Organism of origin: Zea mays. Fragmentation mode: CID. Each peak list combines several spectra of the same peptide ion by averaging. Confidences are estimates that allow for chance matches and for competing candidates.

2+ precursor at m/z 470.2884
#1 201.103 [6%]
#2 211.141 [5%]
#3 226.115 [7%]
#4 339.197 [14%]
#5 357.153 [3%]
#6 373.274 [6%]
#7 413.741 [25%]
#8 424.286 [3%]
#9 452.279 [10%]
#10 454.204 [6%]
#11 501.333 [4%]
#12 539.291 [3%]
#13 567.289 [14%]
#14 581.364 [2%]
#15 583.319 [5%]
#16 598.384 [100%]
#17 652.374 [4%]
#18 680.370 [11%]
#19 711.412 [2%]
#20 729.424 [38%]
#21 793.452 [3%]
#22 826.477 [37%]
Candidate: LPMPQIIK, probability 99%
Modifications: none
Calculated monoisotopic mass: 938.5623 Da
Bond coverage: 7 of 7
Peak identities:
211.141	b(2)
226.115	int PQ
339.197	int PQI
357.153	int MPQ
373.274	y(3)
413.741	y(7)^2
452.279	int PQII
454.204	int PMPQ
501.333	y(4)
539.291	a(5)
567.289	b(5)
581.364	y(5)-NH3
598.384	y(5)
652.374	a(6)
680.370	b(6)
729.424	y(6)
793.452	b(7)
826.477	y(7)